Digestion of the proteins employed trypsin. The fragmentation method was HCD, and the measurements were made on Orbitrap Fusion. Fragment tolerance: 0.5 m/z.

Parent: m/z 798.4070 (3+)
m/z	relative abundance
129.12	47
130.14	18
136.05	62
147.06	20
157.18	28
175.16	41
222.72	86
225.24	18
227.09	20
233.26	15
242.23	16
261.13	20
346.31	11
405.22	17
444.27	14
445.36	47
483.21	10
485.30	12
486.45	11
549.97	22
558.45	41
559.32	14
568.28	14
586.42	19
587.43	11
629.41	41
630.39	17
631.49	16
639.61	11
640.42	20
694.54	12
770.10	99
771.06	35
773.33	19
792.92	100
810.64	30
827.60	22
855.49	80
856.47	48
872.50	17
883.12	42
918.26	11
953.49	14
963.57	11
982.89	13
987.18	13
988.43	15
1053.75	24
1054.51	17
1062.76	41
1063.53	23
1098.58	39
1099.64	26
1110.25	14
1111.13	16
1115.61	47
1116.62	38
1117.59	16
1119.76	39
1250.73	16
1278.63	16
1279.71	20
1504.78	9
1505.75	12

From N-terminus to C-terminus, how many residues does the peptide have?
Residues: 19.

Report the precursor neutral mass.
2392.199 Da = 3 × (m/z − 1.00728).

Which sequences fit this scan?
RLPYVPEPYYPESGWDRLR
P(correct): 99%
Also possible: none close

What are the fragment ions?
[(129.12, "a1"), (136.05, "Imm-Y"), (157.18, "y1-H2O"), (175.16, "y1"), (222.72, "y3++"), (242.23, "a2"), (444.27, "y3"), (445.36, "y7++"), (558.45, "y9++ or b9++"), (559.32, "y4"), (629.41, "b5"), (630.39, "b5 isotope"), (770.10, "y12++"), (855.49, "b7"), (856.47, "b7 isotope"), (872.50, "y7-NH3"), (883.12, "y14++"), (918.26, "b15++"), (1053.75, "b17++ or y17-H2O++"), (1062.76, "y17++"), (1110.25, "b18++ or y18-H2O++"), (1115.61, "y9 or b9"), (1278.63, "y10 or b10"), (1504.78, "b12")]

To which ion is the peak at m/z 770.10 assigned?
It is y12++ at m/z 770.10: the last 12 residues (PYYPESGWDRLR), charge 2+.